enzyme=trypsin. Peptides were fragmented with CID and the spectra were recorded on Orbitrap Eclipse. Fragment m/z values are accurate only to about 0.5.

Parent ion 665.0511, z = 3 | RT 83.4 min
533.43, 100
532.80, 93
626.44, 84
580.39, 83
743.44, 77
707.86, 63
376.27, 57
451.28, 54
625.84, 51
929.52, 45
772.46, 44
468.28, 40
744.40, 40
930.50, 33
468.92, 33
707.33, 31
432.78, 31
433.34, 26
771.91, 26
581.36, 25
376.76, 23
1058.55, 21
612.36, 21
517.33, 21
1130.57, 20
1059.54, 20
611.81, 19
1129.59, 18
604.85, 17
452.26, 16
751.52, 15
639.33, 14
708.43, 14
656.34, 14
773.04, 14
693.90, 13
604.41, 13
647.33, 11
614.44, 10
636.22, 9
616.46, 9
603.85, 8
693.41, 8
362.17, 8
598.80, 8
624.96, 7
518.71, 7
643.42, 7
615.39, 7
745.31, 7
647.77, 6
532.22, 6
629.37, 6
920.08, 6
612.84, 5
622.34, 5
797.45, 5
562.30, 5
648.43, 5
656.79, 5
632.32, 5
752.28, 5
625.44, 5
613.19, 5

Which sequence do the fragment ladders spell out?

Precursor: m/z 665.0511; charge: 3+; neutral mass: 1992.131 Da.

Here is the y series, read from the C-terminus and starting from water plus a proton (19.018):
y1 451.28: +432.26 = K(+304.21)
y2 580.39: +129.11 = E
y3 743.44: +163.05 = Y
y4 929.52: +186.08 = W
y5 1058.55: +129.03 = E
y6 1129.59: +71.04 = A
What remains between the final y ion and the whole peptide (MH+)? 863.55 = an unresolved gap

b series, read from the N-terminus, starting from a proton (1.007):
b2 517.33: +516.32 = tentatively D + P, or L/I + V, after taking off the terminal +304.21, order unknown
b3 614.44: +97.11 = P
b4 751.52: +137.08 = H

Joining the ladders at b 751.52 and y 1129.59: 113.04 = L/I

From these steps alone: [gap 516.32]PHLAEWYEK[+304.2071]. I and L are not distinguished.

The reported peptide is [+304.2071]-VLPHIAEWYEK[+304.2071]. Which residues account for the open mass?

[+304.2071]-VL accounts for the 516.32 gap (calc. 516.360).
Total: 1992.133 Da calculated, 1992.131 Da from the precursor.

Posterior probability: 0.99
Fragment ions: 376.27: a1 or b4++ | 432.78: b5++ | 451.28: y1 | 452.26: y1 M+1 | 468.28: b6++ | 517.33: b2 | 532.80: b7++ | 562.30: y2-H2O | 580.39: y2 | 581.36: y2 M+1 | 614.44: b3 | 622.34: y7++ | 625.84: b8++ | 707.86: b9++ | 743.44: y3 | 744.40: y3 M+1 | 751.52: b4 | 771.91: b10++ | 929.52: y4 | 930.50: y4 M+1 | 1058.55: y5 | 1129.59: y6